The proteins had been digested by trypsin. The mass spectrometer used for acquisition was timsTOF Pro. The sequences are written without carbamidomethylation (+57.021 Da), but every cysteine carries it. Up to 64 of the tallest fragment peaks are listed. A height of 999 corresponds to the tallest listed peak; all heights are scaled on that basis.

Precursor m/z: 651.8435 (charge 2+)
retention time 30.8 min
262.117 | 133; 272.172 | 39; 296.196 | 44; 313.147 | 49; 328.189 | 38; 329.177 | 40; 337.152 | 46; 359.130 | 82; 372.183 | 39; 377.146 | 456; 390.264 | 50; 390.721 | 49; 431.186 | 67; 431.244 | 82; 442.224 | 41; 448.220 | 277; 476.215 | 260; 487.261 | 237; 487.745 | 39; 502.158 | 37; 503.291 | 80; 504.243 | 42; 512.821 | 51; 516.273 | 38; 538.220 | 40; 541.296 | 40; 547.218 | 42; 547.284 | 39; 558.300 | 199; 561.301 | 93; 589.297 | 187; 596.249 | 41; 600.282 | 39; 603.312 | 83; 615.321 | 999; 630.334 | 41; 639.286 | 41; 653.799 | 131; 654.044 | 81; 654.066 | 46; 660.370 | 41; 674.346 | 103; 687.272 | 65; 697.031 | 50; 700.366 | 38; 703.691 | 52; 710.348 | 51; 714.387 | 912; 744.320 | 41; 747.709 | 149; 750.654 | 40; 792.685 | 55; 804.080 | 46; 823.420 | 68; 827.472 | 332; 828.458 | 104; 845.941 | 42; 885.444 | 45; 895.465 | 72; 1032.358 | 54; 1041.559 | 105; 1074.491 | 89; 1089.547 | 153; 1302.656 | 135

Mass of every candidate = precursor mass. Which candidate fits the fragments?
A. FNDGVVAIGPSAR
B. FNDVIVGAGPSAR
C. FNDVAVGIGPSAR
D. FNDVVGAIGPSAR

(B)
Matched b and y ion counts: 4 for A, 10 for B, 6 for C and 6 for D.

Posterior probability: 99%
Annotated peaks: b2 (262.12), b3-H2O (359.13), b3 (377.15), a4 (448.22), b4 (476.22), y5 (487.26), y6 (558.30), a5 (561.30), b5 (589.30), y7 (615.32), y8 (714.39), y9 (827.47), y11 (1041.56)